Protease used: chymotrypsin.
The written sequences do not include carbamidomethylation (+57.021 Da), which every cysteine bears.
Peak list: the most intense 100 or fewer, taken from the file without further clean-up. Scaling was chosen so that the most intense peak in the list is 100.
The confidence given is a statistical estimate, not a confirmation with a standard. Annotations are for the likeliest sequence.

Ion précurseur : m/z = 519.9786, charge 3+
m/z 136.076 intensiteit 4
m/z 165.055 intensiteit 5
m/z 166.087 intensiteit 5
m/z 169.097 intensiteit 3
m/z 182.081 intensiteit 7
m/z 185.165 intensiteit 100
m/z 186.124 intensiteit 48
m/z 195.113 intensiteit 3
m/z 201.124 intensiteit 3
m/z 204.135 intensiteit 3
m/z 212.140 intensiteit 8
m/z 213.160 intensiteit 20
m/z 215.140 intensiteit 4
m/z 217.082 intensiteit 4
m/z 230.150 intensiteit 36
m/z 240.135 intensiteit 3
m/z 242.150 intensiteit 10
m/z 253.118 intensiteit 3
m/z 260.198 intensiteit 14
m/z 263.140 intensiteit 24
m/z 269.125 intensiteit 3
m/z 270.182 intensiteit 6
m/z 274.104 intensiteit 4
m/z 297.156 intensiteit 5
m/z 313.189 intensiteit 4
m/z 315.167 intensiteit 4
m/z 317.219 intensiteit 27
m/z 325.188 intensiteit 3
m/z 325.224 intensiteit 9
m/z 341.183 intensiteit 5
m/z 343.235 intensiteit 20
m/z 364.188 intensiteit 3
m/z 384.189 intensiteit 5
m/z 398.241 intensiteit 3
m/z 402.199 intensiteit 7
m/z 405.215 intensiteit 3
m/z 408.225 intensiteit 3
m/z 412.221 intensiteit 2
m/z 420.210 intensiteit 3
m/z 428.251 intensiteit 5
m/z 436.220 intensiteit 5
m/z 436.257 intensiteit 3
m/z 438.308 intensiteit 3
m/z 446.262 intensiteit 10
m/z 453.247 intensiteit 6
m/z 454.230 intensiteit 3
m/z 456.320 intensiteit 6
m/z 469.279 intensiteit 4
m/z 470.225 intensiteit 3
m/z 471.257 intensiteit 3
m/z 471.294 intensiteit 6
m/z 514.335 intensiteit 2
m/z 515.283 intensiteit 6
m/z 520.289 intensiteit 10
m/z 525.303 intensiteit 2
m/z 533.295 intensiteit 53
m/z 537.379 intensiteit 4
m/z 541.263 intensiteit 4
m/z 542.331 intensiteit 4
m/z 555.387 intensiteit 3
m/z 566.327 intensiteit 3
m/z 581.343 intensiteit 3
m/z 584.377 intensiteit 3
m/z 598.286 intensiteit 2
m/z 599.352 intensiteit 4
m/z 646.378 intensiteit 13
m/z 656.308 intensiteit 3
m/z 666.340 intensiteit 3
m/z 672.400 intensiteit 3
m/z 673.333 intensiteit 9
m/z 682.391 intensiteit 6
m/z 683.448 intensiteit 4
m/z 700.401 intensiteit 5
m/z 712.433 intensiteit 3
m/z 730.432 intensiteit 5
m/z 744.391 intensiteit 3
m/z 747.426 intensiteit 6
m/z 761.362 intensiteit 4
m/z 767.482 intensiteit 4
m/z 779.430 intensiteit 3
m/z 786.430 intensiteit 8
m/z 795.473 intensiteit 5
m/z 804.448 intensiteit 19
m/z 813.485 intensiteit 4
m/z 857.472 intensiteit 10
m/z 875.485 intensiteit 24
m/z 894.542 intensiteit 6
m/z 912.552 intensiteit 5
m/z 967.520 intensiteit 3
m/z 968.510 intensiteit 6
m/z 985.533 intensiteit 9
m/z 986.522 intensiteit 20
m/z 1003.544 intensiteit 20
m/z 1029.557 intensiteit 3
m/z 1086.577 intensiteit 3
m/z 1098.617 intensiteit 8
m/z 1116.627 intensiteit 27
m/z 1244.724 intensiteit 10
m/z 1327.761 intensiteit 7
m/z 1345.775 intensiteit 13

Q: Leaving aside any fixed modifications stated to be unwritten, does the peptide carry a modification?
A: No, none to report.

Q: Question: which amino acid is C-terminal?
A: That is leucine or isoleucine (L/I).

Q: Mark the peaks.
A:
y2 260.198
y3 317.219
y4 446.262
y5 533.295
y6 646.378
y7 747.426
y8 804.448
y9 875.485
y10 1003.544
y11 1116.627
y12 1244.724
y13 1345.775
b2 213.160
b5 555.387
b6 683.448
b9 912.552
y4-H2O 428.251
y5-H2O 515.283
y8-H2O 786.430
y9-H2O 857.472
y10-H2O 985.533
y10-NH3 986.522
y11-H2O 1098.617
y13-H2O 1327.761
b5-H2O 537.379
b9-H2O 894.542
a2 185.165
internal GK 186.124
internal IS 201.124
internal TK-H2O 212.140
internal IT 215.140
internal SE 217.082
internal TK 230.150
internal IQ 242.150
internal SEG 274.104
internal EGK-H2O 297.156
internal IQA 313.189
internal EGK 315.167
internal ITK-H2O 325.224
internal ITK 343.235
internal SEGK 402.199
internal ITKI 456.320
internal TKIQ 471.294

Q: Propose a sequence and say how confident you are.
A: VITKIQAGTISEGKL
Estimated probability: 99%

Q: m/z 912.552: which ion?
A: Assignment for m/z 912.552: b9, i.e. the first 9 residues (VITKIQAGT), charge 1+.

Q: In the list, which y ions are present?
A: y2, y3, y4, y5, y6, y7, y8, y9, y10, y11, y12 and y13.

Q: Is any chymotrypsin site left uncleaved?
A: Missed cleavages: none.

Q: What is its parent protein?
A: PDZ domain-containing protein (smz-2, O02063), residues 28 to 42; it is shared, with other genes numbering 1.